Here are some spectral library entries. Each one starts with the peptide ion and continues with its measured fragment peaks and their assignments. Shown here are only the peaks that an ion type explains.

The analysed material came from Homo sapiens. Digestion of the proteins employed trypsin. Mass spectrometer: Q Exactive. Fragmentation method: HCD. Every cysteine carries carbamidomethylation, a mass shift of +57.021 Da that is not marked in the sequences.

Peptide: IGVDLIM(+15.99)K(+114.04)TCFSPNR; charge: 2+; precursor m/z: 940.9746
120.081 8 Imm-F
129.103 9 int GV-CO
157.098 8 int GV
171.113 21 b2
175.119 32 y1
199.181 14 int LI-CO
201.124 13 int DL-CO
215.103 5 int VD
227.176 16 int LI
229.119 24 int DL
261.127 7 int IM(+15.99)
270.181 7 b3
272.124 41 int GVD
289.163 6 y2
328.188 8 int VDL
342.203 20 int DLI
357.214 23 a4
367.198 7 b4-H2O
369.189 11 y3-NH3
385.209 84 b4
386.215 100 y3
390.180 6 int M(+15.99)K(+114.04)
456.219 5 y4-NH3
470.299 34 a5
473.248 78 y4
480.284 8 b5-H2O
498.293 44 b5
583.382 6 a6
603.789 7 y9-CH4SO^2
611.378 10 b6
620.317 27 y5
635.788 10 y9^2
692.329 5 y10^2
780.348 44 y6
881.396 65 y7
908.976 7 precursor-CH4SO^2
1123.535 40 y8
1206.571 59 y9-CH4SO
1270.571 37 y9
1319.657 24 y10-CH4SO
1383.653 13 y10
1432.740 6 y11-CH4SO
Posterior probability: 99%

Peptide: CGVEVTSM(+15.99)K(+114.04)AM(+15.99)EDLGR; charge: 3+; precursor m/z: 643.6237
102.056 10 Imm-E
129.103 36 int GV-CO
133.044 36 a1
157.097 8 int GV
173.129 7 int VT-CO
175.119 21 y1
183.113 9 int VT-H2O
190.065 21 a2
201.124 29 int VT
218.060 100 b2
229.119 26 int VE
232.141 34 y2
286.140 9 int GVE
289.133 32 a3
317.128 96 b3
345.225 56 y3
446.172 22 b4
460.253 19 y4
525.257 8 y8^2
589.297 31 y5
660.819 17 y11-CH4SO^2
672.334 27 y6-CH4SO
692.815 15 y11^2
736.332 36 y6
743.371 35 y7-CH4SO
807.369 42 y7
985.511 10 y8-CH4SO
1049.504 10 y8
Posterior probability: 99%